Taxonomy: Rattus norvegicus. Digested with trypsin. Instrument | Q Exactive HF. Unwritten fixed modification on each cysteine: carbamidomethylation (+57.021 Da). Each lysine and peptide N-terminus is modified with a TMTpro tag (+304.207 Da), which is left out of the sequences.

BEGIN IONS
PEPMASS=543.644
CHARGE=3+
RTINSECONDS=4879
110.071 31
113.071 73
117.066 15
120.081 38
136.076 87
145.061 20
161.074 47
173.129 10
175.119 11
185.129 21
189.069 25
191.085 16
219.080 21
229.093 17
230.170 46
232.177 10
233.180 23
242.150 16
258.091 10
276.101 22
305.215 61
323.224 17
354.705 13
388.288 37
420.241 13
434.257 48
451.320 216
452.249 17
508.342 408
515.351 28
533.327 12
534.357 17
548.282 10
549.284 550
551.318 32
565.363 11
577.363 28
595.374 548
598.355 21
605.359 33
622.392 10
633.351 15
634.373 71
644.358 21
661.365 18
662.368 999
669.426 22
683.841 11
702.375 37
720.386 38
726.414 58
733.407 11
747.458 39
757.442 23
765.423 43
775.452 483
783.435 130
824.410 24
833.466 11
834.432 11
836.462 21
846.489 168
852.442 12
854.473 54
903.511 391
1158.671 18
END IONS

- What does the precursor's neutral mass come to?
  In daltons, 1627.910, from (m/z − 1.00728) × 3.

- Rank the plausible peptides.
  EDILAGMSGK (99%)

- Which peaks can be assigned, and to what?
  117.066 internal SG-28; 145.061 internal SG; 161.074 internal GM-28; 185.129 internal LA; 189.069 internal GM; 191.085 internal MS-28; 219.080 internal MS; 242.150 internal LAG; 258.091 internal GMS-18; 276.101 internal GMS; 305.215 tag ion; 354.705 y4-18^2+; 434.257 b1; 451.320 y1; 508.342 y2; 549.284 b2; 577.363 y3-18; 595.374 y3; 634.373 a3; 644.358 b3-18; 662.368 b3; 726.414 y4; 747.458 a4; 757.442 b4-18; 765.423 y5-18; 775.452 b4; 783.435 y5; 836.462 y6-18; 846.489 b5; 854.473 y6; 903.511 b6